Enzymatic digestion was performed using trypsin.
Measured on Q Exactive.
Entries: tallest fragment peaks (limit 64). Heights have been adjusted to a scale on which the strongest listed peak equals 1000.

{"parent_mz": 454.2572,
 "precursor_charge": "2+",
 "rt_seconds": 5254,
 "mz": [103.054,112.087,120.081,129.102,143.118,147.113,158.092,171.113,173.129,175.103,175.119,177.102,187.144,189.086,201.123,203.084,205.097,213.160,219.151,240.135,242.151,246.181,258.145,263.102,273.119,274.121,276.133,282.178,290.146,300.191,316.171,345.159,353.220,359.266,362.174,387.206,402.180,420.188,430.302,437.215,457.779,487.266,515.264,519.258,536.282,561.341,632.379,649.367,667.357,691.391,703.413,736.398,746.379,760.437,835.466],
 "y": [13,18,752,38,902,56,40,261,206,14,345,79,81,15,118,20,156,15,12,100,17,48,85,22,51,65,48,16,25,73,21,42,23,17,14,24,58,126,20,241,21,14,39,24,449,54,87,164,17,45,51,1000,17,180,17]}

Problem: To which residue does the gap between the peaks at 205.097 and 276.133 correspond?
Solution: A gap of 71.036 fits alanine (A), residue mass 71.037.

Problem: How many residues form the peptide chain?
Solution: Its length is 9 residues.

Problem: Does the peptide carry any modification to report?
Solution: No.

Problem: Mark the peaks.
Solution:
ion	m/z
y1 +K	147.113
y2 +V	246.181
y3 +L	359.266
y4 +A	430.302
y5 +M	561.341
y6 +A	632.379
y7 +A	703.413
y8 +G	760.437
b2 +FG	205.097
b3 +A	276.133
y1-18	129.102
a2	177.102
AAM internal	274.121
MAL internal	316.171
AAMA internal	345.159
AMAL internal	387.206
immonium F	120.081

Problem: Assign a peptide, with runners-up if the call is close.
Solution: FGAAMALVK
Reliability: 0.99

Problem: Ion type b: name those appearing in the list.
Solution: b2 and b3.

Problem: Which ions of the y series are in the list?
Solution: y1, y2, y3, y4, y5, y6, y7 and y8.